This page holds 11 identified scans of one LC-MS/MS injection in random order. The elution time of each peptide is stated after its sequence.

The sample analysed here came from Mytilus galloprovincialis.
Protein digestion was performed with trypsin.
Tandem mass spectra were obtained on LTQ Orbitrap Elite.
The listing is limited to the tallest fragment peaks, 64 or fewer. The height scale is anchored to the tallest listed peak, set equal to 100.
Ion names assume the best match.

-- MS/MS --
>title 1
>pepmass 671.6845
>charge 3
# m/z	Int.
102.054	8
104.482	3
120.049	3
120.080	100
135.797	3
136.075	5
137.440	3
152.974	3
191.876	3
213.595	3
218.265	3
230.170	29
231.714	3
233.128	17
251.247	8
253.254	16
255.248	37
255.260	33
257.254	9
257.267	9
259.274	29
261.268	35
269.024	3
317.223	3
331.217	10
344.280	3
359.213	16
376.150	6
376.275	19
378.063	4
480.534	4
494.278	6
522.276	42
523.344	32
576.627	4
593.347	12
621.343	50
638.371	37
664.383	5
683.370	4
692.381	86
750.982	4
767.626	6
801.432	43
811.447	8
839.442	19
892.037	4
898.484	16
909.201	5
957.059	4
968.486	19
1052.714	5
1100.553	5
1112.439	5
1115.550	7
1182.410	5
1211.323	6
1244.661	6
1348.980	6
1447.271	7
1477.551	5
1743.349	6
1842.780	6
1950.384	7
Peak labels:
y1	376.275
y2	523.344
y3	638.371
y4	801.432
y5	898.484
b1	359.213
b2	522.276
b3	621.343
b4	692.381
b5	839.442
b6	968.486
b7	1115.550
a1	331.217
a2	494.278
a3	593.347
a4	664.383
int. PYD	376.150
imm E	102.054
imm F	120.080
imm Y	136.075
cleaved tag	230.170
Matches:
  (+229.16)-EYVAFEFPYDFK(+229.16) (near certain)
Eluted at 175.2 min

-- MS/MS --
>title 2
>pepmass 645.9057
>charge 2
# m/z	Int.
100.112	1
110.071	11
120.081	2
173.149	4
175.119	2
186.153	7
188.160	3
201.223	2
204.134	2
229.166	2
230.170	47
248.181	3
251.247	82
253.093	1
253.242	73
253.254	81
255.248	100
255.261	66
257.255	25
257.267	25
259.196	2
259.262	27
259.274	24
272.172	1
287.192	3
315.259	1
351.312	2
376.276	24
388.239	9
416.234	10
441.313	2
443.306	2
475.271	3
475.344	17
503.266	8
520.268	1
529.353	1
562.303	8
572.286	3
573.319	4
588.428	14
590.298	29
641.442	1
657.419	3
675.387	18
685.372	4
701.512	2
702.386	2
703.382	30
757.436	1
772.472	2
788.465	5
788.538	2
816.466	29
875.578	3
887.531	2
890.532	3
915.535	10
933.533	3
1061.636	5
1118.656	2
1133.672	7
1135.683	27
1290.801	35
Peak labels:
y1	376.276
y2	475.344
y3	588.428
y4	701.512
y5	788.538
y6	875.578
b1	287.192
b2	416.234
b3	503.266
b4	590.298
b5	703.382
b6	816.466
b7	915.535
b4-H2O	572.286
b5-H2O	685.372
a1	259.196
a2	388.239
a3	475.271
a4	562.303
a5	675.387
precursor	1290.801
cleaved tag	230.170
Matches:
  (+229.16)-GESSILVK(+229.16) (near certain)
Eluted at 95.3 min

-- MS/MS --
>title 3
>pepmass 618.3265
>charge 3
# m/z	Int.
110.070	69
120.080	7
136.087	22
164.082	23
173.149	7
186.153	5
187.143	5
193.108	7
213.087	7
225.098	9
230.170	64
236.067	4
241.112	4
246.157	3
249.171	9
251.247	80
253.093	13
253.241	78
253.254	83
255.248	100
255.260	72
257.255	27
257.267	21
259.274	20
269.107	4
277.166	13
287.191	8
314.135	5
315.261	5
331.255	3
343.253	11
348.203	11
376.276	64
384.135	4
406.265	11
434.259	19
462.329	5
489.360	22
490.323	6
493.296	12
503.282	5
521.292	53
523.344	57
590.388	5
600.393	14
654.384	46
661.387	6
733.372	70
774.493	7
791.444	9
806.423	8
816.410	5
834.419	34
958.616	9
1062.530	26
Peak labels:
y1	376.276
y2	523.344
y3	654.384
y4	791.444
b1	287.191
b2	434.259
b3	521.292
b5	733.372
b6	834.419
b8	1062.530
b3-H2O	503.282
b6-H2O	816.410
a2	406.265
a3	493.296
a6	806.423
int. PDT	314.135
int. DHM	384.135
imm H	110.070
imm F	120.080
cleaved tag	230.170
Matches:
  (+229.16)-GFSPDTIDHMFK(+229.16) (near certain)
Eluted at 136.9 min

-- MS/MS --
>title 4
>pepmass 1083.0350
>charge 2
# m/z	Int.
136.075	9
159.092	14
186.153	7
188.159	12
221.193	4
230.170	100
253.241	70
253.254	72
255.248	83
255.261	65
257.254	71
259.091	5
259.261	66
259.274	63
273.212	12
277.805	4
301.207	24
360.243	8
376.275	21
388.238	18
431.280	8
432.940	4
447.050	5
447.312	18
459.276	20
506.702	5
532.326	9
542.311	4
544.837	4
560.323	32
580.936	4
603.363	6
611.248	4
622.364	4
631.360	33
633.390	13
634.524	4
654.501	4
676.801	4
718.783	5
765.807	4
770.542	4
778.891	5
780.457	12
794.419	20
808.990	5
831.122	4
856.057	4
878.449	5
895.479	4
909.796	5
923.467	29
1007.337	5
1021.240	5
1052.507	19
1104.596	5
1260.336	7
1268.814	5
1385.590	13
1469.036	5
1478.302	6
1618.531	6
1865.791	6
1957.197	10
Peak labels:
y1	376.275
y2	447.312
y3	633.390
y4	780.457
y5	895.479
b1	301.207
b2	388.238
b3	459.276
b4	560.323
b5	631.360
b6	794.419
b7	923.467
b8	1052.507
y5-NH3	878.449
b4-H2O	542.311
a1	273.212
a2	360.243
a3	431.280
a4	532.326
a5	603.363
imm Y	136.075
imm W	159.092
cleaved tag	230.170
Matches:
  (+229.16)-ASATAYEEMSDFWAK(+229.16) (near certain)
Eluted at 158.2 min

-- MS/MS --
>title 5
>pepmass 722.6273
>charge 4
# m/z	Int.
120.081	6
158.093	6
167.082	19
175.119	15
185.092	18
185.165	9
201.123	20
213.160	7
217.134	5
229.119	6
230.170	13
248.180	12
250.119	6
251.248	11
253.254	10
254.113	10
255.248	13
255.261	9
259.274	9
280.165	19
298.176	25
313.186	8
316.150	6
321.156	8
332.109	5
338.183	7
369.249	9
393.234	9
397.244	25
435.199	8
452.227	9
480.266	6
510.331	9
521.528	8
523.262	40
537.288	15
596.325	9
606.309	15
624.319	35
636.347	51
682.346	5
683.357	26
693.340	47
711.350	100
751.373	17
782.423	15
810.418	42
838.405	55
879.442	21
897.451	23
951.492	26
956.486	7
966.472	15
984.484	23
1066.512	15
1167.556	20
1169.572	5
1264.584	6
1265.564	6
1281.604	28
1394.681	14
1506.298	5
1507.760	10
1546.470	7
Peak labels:
y1	175.119
y2	338.183
y3	452.227
y4	523.262
y5	636.347
y6	751.373
y7	838.405
y8	951.492
y9	1066.512
y10	1167.556
y11	1281.604
y12	1394.681
y13	1507.760
b1	393.234
b2	480.266
b3	537.288
b4	624.319
b5	711.350
b6	810.418
b7	897.451
b8	984.484
y1-NH3	158.093
y2-NH3	321.156
y3-NH3	435.199
y11-NH3	1264.584
b4-H2O	606.309
b5-H2O	693.340
b7-H2O	879.442
b8-H2O	966.472
a4	596.325
a5	683.357
a6	782.423
a8	956.486
int. SP-H2O	167.082
int. SP	185.092
int. LV-CO	185.165
int. SL	201.123
int. LV	213.160
int. DL	229.119
int. PSL-H2O	280.165
int. PSL	298.176
int. DLS	316.150
int. PSLV	397.244
int. PSLVI	510.331
cleaved tag	230.170
Matches:
  (+229.16)-YSGSSVSSPSLVILNTDLSDIANYR (near certain)
Eluted at 182.4 min

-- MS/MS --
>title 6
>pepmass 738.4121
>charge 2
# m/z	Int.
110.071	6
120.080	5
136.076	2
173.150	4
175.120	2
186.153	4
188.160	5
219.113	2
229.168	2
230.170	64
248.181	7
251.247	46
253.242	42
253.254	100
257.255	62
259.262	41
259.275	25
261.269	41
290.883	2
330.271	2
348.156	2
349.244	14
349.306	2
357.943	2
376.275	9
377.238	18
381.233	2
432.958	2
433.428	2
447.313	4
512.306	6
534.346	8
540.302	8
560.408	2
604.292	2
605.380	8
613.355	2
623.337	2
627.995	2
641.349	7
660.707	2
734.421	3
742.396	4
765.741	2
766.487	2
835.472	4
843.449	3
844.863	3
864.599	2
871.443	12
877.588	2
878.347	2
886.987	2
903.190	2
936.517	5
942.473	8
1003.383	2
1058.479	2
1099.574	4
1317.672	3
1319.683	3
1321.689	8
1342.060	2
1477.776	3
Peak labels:
y1	376.275
y2	447.313
y3	534.346
y4	605.380
y5	734.421
y6	835.472
y7	936.517
y8	1099.574
b1	377.238
b2	540.302
b3	641.349
b4	742.396
b5	871.443
b6	942.473
b3-H2O	623.337
a1	349.244
a2	512.306
a3	613.355
a5	843.449
imm F	120.080
imm Y	136.076
cleaved tag	230.170
Matches:
  (+229.16)-FYTTEASAK(+229.16) (near certain)
Eluted at 93.0 min

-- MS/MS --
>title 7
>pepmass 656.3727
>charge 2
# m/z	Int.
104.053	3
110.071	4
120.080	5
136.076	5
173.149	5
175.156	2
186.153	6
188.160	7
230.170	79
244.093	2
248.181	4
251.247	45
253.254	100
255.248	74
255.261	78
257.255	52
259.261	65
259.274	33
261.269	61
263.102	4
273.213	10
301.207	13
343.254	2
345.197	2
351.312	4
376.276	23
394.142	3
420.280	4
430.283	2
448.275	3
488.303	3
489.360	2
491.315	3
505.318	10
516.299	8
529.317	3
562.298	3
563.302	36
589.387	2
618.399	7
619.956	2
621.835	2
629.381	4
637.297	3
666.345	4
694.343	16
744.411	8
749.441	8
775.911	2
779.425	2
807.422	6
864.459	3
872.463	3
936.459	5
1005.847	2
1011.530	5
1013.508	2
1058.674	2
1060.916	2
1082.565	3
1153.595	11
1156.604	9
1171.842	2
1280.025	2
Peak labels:
y1	376.276
y2	505.318
y3	618.399
y4	749.441
y5	864.459
y6	1011.530
b1	301.207
b2	448.275
b3	563.302
b4	694.343
b5	807.422
b6	936.459
a1	273.213
a2	420.280
a4	666.345
imm M	104.053
imm F	120.080
cleaved tag	230.170
Matches:
  (+229.16)-AFDMIEK(+229.16) (near certain)
Eluted at 120.6 min

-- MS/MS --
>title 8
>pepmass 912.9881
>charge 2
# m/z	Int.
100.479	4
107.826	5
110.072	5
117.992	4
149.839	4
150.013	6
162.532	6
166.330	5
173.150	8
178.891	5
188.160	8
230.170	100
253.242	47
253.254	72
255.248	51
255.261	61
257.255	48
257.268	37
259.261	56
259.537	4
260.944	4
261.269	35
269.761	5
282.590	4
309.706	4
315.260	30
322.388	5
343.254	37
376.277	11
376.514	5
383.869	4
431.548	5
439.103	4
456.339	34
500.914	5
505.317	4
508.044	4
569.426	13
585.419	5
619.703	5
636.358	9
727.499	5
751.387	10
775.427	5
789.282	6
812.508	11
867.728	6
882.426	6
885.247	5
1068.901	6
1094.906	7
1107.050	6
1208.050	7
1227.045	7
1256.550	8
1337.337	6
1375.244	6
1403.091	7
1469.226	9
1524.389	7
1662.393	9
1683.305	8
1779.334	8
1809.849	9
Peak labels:
y1	376.277
y2	505.317
y3	636.358
y4	751.387
y5	882.426
y9	1256.550
b1	343.254
b2	456.339
b3	569.426
b6	812.508
a1	315.260
cleaved tag	230.170
Matches:
  (+229.16)-LLLGADMMDMEK(+229.16) (near certain)
Eluted at 167.2 min

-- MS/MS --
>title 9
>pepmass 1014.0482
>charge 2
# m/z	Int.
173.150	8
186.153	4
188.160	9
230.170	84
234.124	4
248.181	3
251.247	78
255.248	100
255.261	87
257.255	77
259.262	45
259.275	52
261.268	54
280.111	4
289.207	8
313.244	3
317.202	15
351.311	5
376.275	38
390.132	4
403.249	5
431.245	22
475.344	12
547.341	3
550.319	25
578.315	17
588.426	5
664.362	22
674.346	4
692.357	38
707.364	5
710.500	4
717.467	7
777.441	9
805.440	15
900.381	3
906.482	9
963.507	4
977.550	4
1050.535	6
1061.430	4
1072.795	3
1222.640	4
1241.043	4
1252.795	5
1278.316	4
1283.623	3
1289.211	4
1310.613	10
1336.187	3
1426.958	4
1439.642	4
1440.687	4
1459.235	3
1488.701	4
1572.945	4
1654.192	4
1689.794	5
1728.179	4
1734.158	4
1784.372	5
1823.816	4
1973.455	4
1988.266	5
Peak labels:
y1	376.275
y2	475.344
y3	588.426
y4	717.467
y6	977.550
y9	1222.640
b1	317.202
b2	431.245
b3	578.315
b4	692.357
b5	805.440
b6	906.482
b7	963.507
b8	1050.535
b10	1310.613
b11	1439.642
b4-H2O	674.346
a1	289.207
a2	403.249
a3	550.319
a4	664.362
a5	777.441
int. MEE	390.132
cleaved tag	230.170
Matches:
  (+229.16)-SNFNITGSMEELVK(+229.16) (near certain)
Eluted at 151.5 min

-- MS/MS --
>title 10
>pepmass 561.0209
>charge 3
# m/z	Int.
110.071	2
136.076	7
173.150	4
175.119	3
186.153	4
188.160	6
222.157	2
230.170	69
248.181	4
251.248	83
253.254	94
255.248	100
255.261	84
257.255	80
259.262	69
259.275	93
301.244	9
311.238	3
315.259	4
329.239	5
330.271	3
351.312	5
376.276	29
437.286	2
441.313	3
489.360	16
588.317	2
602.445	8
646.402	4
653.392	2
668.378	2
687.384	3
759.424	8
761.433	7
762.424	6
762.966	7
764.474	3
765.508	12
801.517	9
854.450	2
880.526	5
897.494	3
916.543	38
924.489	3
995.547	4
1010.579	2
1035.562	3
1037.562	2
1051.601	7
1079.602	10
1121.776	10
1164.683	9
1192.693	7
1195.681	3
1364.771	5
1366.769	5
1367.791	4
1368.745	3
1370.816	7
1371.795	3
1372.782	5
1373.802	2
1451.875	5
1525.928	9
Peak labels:
y1	376.276
y2	489.360
y3	602.445
y4	765.508
y5	880.526
y6	995.547
b1	329.239
b3	801.517
b4	916.543
b5	1079.602
b6	1192.693
b7++	653.392
a1	301.244
imm Y	136.076
cleaved tag	230.170
Matches:
  (+229.16)-VK(+229.16)DDYLLK(+229.16) (near certain)
Eluted at 104.2 min

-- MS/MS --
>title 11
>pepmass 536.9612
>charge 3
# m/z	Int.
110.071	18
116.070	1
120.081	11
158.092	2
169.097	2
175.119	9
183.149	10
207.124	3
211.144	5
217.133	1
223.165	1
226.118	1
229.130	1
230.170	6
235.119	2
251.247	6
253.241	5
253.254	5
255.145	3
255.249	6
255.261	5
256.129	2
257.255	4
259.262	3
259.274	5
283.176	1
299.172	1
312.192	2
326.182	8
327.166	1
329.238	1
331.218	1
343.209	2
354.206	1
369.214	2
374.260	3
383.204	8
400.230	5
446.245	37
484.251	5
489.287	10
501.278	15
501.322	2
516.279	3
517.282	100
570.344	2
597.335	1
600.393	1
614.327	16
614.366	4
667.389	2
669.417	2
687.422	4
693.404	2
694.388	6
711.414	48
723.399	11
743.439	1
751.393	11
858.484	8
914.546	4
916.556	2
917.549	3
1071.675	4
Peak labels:
y1	175.119
y3	343.209
y4	400.230
y5	501.278
y6	614.366
y7	711.414
y8	858.484
b1	331.218
b2	446.245
b3	517.282
b5	751.393
y1-NH3	158.092
y2-NH3	229.130
y3-NH3	326.182
y4-NH3	383.204
y5-NH3	484.251
y6-NH3	597.335
y6-NH3++	299.172
y7-H2O	693.404
y7-NH3	694.388
a3	489.287
a5	723.399
int. AP	169.097
int. PL-CO	183.149
int. PH-CO	207.124
int. PL	211.144
int. GPA	226.118
int. PH	235.119
int. TGP	256.129
int. PLT	312.192
int. TGPA	327.166
int. PLTG	369.214
imm H	110.071
imm F	120.081
cleaved tag	230.170
Matches:
  (+229.16)-TDAPHFPLTGPAR (near certain)
Apparently also in the isolation window: (+229.16)-VATVSLPR (2+), giving b3 501.322, b4 600.393, b5 687.422, y7 743.439
Eluted at 93.2 min